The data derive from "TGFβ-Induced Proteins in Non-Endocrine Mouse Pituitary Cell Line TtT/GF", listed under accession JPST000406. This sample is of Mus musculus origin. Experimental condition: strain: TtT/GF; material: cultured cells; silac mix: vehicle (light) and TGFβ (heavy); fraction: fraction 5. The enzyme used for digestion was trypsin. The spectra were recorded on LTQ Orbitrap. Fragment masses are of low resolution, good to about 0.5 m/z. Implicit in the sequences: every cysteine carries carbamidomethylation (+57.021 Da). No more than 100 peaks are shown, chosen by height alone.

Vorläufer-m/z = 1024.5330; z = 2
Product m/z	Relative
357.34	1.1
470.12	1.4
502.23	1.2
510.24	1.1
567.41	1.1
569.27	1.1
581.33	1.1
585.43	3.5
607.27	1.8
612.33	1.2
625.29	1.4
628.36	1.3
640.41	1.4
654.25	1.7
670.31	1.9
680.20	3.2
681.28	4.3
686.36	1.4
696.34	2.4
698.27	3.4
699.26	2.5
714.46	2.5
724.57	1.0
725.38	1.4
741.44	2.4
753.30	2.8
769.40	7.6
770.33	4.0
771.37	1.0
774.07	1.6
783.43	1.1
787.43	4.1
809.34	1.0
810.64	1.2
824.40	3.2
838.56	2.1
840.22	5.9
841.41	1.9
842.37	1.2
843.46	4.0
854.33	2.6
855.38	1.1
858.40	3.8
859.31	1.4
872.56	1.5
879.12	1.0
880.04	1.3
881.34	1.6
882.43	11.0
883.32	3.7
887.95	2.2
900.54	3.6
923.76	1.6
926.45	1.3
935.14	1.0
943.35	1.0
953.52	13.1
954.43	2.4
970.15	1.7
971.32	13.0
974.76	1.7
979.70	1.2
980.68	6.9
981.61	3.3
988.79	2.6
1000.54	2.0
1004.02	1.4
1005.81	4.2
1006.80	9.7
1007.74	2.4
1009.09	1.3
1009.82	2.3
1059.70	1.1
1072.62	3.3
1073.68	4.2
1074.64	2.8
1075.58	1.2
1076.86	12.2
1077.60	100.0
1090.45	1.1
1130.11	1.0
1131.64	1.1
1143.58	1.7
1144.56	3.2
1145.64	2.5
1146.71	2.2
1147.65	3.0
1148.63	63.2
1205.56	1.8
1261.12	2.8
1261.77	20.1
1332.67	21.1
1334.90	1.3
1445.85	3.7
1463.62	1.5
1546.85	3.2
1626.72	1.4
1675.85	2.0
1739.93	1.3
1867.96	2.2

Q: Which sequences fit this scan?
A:
1. CLVETLALAPHEEYIQR[Label:13C(6)], very high

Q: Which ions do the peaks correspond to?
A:
* 1077.60 = y8
* 1148.63 = y9
* 1332.67 = y11
* 1261.77 = y10
* 953.52 = b9-H2O
* 882.43 = b8-H2O
* 769.40 = b7-H2O
* 980.68 = y7
* 787.43 = b7
* 770.33 = b7-H2O isotope
* 843.46 = y6
* 883.32 = b8-H2O isotope
* 900.54 = b8
* 585.43 = y4
* 698.27 = b6-H2O
* 981.61 = y7 isotope
* 1546.85 = y13
* 714.46 = y5
* 696.34 = y5-H2O
* 954.43 = b9-H2O isotope
* 887.95 = y15++
* 1867.96 = b16
* 838.56 = y14++
* 1675.85 = y14

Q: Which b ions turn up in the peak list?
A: b7, b8 and b16.

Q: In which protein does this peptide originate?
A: Protein O-mannosyl-transferase TMTC3 (Tmtc3, Q8BRH0), residues 798 to 814.

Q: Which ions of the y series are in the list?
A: y4, y5, y6, y7, y8, y9, y10, y11, y13, y14 and y15.